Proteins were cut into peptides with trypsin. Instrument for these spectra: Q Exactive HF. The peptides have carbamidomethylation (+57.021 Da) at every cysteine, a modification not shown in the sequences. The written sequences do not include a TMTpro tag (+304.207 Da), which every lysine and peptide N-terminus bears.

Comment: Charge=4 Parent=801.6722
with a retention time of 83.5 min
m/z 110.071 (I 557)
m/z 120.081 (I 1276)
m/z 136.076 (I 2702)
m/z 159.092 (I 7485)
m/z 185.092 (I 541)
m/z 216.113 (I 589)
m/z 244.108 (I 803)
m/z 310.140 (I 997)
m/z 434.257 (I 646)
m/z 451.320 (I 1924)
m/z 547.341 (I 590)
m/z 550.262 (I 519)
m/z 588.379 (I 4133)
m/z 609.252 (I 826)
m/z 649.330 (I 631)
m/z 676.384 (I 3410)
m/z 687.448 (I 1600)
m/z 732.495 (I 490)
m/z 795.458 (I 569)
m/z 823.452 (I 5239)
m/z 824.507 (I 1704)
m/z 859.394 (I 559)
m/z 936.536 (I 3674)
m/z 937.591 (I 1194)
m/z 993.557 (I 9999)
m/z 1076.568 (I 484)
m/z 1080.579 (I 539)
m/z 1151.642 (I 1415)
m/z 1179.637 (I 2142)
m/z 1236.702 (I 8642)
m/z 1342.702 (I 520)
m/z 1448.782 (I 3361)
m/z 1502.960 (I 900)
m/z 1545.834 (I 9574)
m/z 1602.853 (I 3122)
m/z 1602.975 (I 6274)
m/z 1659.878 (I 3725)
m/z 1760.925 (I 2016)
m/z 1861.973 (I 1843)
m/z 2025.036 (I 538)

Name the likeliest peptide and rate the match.
- ELEFLGWYTTGGPPDPSDIHVHK 0.99

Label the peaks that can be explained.
451.320 is y1+; 588.379 is y2+; 687.448 is y3+; 824.507 is y4+; 937.591 is y5+; 1236.702 is y8+; 1448.782 is y10+; 1545.834 is y11+; 1602.853 is y12+; 1659.878 is y13+; 1760.925 is y14+; 1861.973 is y15+; 2025.036 is y16+; 434.257 is b1+; 547.341 is b2+; 676.384 is b3+; 823.452 is b4+; 936.536 is b5+; 993.557 is b6+; 1179.637 is b7+; 1342.702 is b8+; 795.458 is a4+; 1151.642 is a7+; 185.092 is int PS; 216.113 is int GW-CO; 244.108 is int GW; 310.140 is int PPD; 550.262 is int PSDIH; 609.252 is int PPDPSD; 649.330 is int PSDIHV; 110.071 is imm(H); 120.081 is imm(F); 136.076 is imm(Y); 159.092 is imm(W)

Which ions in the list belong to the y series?
y1, y2, y3, y4, y5, y8, y10, y11, y12, y13, y14, y15 and y16.